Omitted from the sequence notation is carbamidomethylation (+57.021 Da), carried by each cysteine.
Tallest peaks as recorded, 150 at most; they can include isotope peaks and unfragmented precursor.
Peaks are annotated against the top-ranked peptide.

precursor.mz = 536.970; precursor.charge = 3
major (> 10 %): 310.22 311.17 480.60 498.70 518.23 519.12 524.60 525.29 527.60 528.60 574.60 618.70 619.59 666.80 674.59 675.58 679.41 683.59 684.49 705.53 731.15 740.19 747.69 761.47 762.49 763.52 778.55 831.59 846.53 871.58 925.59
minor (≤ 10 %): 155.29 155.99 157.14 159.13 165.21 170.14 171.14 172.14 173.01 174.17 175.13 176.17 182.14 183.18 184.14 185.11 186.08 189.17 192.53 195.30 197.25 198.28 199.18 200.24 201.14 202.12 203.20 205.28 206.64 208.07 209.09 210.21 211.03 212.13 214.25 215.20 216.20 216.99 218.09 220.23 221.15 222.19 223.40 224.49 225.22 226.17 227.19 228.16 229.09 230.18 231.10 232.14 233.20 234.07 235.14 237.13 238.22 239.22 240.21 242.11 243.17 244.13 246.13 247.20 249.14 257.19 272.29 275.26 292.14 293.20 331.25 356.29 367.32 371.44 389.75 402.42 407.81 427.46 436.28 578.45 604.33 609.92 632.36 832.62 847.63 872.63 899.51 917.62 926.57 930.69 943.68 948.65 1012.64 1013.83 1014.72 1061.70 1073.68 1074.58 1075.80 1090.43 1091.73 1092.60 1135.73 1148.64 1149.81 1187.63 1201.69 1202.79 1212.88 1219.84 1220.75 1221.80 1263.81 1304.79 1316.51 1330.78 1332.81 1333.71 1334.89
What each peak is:
  275.26 y2 +KK
  578.45 y5 +SDT
  679.41 y6 +T
  778.55 y7 +V
  389.75 y7^2
  948.65 y9 +GI
  705.53 y13^2
  831.59 b8
  930.69 b9 +V
  402.42 b4-H2O
  1014.72 b10-NH3
  832.62 b8 isotope
Putative peptide: AKGYQLGIVTSDTKK
Assignment confidence: good
Other possibilities: none
Modified residues: none | Formula: C71H121N19O23 | Theoretical neutral mass: 1607.8883 Da | Cleavages seen: 6 of 14 | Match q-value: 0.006 | Source protein: Haloacid dehalogenase-like hydrolase (NWMN_0517, A0A0H3K6G3) | Protein positions: 113-127 | Protein's organism: Staphylococcus aureus | Precursor neutral mass: 1607.888 Da

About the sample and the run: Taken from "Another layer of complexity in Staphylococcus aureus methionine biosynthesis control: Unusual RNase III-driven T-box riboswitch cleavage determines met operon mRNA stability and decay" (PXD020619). This one is from Staphylococcus aureus subsp. aureus str. Newman. Recorded for this sample: strain: Newman; material: cells; medium: chemically defined medium without methionine; treatment: methionine addition after methionine deprivation; dose: 10 mM methionine. The peptides result from digestion with trypsin. Low-resolution MS/MS; allow 0.5 m/z on fragment masses.